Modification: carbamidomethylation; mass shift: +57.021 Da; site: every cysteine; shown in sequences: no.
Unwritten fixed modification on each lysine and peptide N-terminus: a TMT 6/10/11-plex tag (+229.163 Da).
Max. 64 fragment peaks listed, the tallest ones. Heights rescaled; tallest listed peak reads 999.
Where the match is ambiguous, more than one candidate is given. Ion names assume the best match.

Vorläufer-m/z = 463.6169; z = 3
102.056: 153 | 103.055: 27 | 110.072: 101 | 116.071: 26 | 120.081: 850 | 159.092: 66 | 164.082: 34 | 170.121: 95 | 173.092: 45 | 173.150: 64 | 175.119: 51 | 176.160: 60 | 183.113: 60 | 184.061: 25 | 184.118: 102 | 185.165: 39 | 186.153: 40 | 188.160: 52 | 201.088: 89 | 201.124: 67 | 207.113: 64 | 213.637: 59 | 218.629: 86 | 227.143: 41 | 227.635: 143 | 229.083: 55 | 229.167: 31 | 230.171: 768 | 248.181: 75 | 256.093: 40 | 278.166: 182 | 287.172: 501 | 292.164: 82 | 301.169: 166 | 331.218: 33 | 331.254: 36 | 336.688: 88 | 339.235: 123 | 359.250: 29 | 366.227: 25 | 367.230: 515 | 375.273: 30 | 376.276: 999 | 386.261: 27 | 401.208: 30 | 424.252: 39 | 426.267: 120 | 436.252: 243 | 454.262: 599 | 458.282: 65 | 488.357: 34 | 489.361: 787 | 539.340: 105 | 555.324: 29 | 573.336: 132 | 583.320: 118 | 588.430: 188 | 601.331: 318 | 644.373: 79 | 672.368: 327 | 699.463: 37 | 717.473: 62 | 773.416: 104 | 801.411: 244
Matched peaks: {"imm(E)": 102.056, "imm(H)": 110.072, "imm(F)": 120.081, "internal-SL-H2O": 183.113, "b(1)++": 184.118, "internal-SL": 201.124, "intact tag": 230.171, "b(3)-H2O++": 292.164, "b(3)++": 301.169, "a(1)+": 339.235, "y(1)-NH3+": 359.250, "b(1)+": 367.230, "y(1)+": 376.276, "y(2)+": 489.361, "a(3)+": 573.336, "b(3)-H2O+": 583.320, "b(3)+": 601.331}
Peptide candidates:
- HFSLGELK - 50%
- HSFLGELK - 20%
- something else - 30%
The peaks leave doubt about the order of one residue pair.
Observed mass: 1387.829 Da

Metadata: The sample derives from Mus musculus. Experimental condition: material: skeletal muscle. Proteins were subjected to digestion with trypsin. Instrument for these spectra: Q Exactive HF.